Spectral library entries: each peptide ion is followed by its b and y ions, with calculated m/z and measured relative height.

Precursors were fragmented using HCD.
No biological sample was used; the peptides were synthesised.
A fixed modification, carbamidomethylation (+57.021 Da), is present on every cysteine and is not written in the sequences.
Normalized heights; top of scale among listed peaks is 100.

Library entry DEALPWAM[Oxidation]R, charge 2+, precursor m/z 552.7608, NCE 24
(676.324 : 100) <y(5)>
(316.114 : 70) <b(3)>
(245.077 : 22) <b(2)>
(338.665 : 15) <y(5)²⁺>
(429.198 : 13) <b(4)>
(860.445 : 8) <y(7)>
(789.408 : 7) <y(6)>
(395.207 : 4) <y(6)²⁺>
(579.271 : 2) <y(4)>
(393.191 : 1) <y(3)>

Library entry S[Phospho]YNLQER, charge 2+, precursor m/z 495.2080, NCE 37
(545.304 : 100) <y(4)>
(659.347 : 72) <y(5)>
(432.220 : 46) <y(3)>
(175.119 : 31) <y(1)>
(304.162 : 20) <y(2)>
(822.410 : 13) <y(6)>
(331.069 : 2) <b(2)>
(445.112 : 2) <b(3)>

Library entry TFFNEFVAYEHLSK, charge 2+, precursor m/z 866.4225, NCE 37
(249.123 : 100) <b(2)>
(484.288 : 69) <y(4)>
(847.431 : 50) <y(7)>
(776.394 : 28) <y(6)>
(946.499 : 28) <y(8)>
(234.145 : 25) <y(2)>
(347.229 : 25) <y(3)>
(1093.568 : 25) <y(9)>
(613.330 : 22) <y(5)>
(396.192 : 12) <b(3)>
(1222.610 : 12) <y(10)>
(147.113 : 9) <y(1)>
(1336.653 : 9) <y(11)>
(1483.722 : 9) <y(12)>
(510.235 : 6) <b(4)>
(639.277 : 6) <b(5)>

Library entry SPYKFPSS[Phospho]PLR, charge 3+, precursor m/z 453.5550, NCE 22
(587.786 : 100) <y(9)²⁺>
(185.092 : 27) <b(2)>
(636.313 : 25) <y(10)²⁺>
(385.256 : 18) <y(3)>
(506.255 : 18) <y(8)²⁺>
(736.339 : 16) <y(6)>
(883.407 : 15) <y(7)>
(623.319 : 7) <b(5)>
(368.673 : 5) <y(6)²⁺>
(442.207 : 5) <y(7)²⁺>
(193.132 : 4) <y(3)²⁺>
(360.689 : 4) <b(6)²⁺>
(404.205 : 4) <b(7)²⁺>
(639.286 : 4) <y(5)>
(175.119 : 2) <y(1)>
(348.155 : 2) <b(3)>
(552.254 : 2) <y(4)>

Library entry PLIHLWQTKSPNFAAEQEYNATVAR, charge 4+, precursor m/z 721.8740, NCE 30
(794.416 : 100) <y(7)>
(631.352 : 98) <y(6)>
(923.458 : 61) <y(8)>
(517.309 : 53) <y(5)>
(817.446 : 49) <b(14)²⁺>
(446.272 : 47) <y(4)>
(852.965 : 46) <b(15)²⁺>
(917.486 : 35) <b(16)²⁺>
(1046.036 : 35) <b(18)²⁺>
(345.224 : 24) <y(3)>
(1051.517 : 24) <y(9)>
(574.371 : 23) <b(5)>
(888.509 : 23) <b(7)>
(461.287 : 20) <b(4)>
(246.156 : 19) <y(2)>
(781.928 : 19) <b(13)²⁺>
(989.557 : 18) <b(8)>
(760.450 : 17) <b(6)>
(981.515 : 17) <b(17)²⁺>
(175.119 : 16) <y(1)>
(211.144 : 16) <b(2)>
(708.393 : 16) <b(12)²⁺>
(568.979 : 13) <b(15)³⁺>
(521.621 : 7) <b(13)³⁺>
(545.300 : 6) <b(14)³⁺>
(397.711 : 5) <y(7)²⁺>
(611.993 : 5) <b(16)³⁺>
(697.693 : 5) <b(18)³⁺>
(1180.559 : 5) <y(10)>
(602.846 : 4) <b(10)²⁺>

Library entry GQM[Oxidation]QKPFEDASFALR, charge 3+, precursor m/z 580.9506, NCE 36
(593.341 : 100) <y(5)>
(1152.568 : 87) <y(10)>
(664.378 : 69) <y(6)>
(779.405 : 64) <y(7)>
(506.309 : 55) <y(4)>
(186.087 : 44) <b(2)>
(359.240 : 41) <y(3)>
(175.119 : 33) <y(1)>
(908.447 : 32) <y(8)>
(1055.516 : 19) <y(9)>
(288.203 : 12) <y(2)>
(640.835 : 11) <y(11)²⁺>
(333.123 : 10) <b(3)>
(576.788 : 9) <y(10)²⁺>
(1280.663 : 6) <y(11)>
(778.382 : 5) <y(13)²⁺>
(461.181 : 4) <b(4)>
(253.658 : 2) <y(4)²⁺>
(295.142 : 2) <b(5)²⁺>
(589.276 : 2) <b(5)>
(539.237 : 1) <b(9)²⁺>
(833.397 : 1) <b(7)>

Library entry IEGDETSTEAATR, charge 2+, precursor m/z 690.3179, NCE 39
(1137.502 : 100) <y(11)>
(735.363 : 82) <y(7)>
(836.411 : 77) <y(8)>
(418.241 : 61) <y(4)>
(965.453 : 48) <y(9)>
(243.134 : 47) <b(2)>
(175.119 : 44) <y(1)>
(648.331 : 38) <y(6)>
(1266.544 : 30) <y(12)>
(547.283 : 26) <y(5)>
(347.204 : 17) <y(3)>
(1080.480 : 16) <y(10)>
(276.167 : 15) <y(2)>
(300.155 : 8) <b(3)>
(415.182 : 7) <b(4)>

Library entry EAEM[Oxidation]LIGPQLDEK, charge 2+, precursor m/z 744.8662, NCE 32
(786.399 : 100) <y(7)>
(899.483 : 39) <y(8)>
(729.378 : 24) <y(6)>
(1012.567 : 15) <y(9)>
(391.182 : 14) <y(3)>
(504.266 : 13) <y(4)>
(276.155 : 10) <y(2)>
(590.249 : 10) <b(5)>
(477.165 : 9) <b(4)>
(330.130 : 8) <b(3)>
(201.087 : 6) <b(2)>
(147.113 : 5) <y(1)>
(1159.603 : 3) <y(10)>
(632.325 : 2) <y(5)>
(703.333 : 2) <b(6)>